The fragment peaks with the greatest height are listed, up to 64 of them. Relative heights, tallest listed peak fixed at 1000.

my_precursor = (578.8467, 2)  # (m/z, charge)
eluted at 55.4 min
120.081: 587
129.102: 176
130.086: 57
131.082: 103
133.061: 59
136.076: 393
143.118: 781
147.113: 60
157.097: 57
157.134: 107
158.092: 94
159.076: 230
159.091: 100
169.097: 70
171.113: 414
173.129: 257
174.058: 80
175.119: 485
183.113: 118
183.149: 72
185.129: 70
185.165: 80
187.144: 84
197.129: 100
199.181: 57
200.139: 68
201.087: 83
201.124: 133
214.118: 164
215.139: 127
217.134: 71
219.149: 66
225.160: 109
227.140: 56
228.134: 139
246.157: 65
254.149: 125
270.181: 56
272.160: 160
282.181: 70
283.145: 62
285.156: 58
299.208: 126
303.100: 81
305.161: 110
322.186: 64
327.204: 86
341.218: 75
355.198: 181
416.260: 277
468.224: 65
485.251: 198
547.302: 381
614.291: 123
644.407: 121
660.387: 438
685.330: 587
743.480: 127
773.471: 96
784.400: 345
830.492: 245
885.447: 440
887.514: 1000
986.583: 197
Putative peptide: GLVGGLLMGLAR
Match confidence: 0.99
Alternatives: none
Modified residues: none; Intensity explained: 48%; Bond coverage: 9 of 11; Organism: Mus musculus; Measured neutral mass: 1155.679 Da; Specificity: one end was not made by the enzyme
Marked peaks: 129.102 internal-VG-CO | 143.118 a2 | 157.097 internal-VG | 157.134 internal-LA-CO | 158.092 y1-NH3 | 171.113 b2 | 175.119 y1 | 185.129 internal-LA | 214.118 internal-VGG | 228.134 internal-GGL | 246.157 y2 | 270.181 b3 | 299.208 a4 | 322.186 y6-NH3²⁺ | 327.204 b4 | 341.218 internal-GGLL | 416.260 y4 | 547.302 y5 | 660.387 y6 | 773.471 y7 | 830.492 y8 | 887.514 y9 | 986.583 y10

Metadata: Species: Mus musculus. Experimental condition: material: kidney mitochondrial membranes; genotype: wild type; health: healthy; time: age 4-5 weeks. Protein cleavage by trypsin. Instrument: Q Exactive HF, HCD.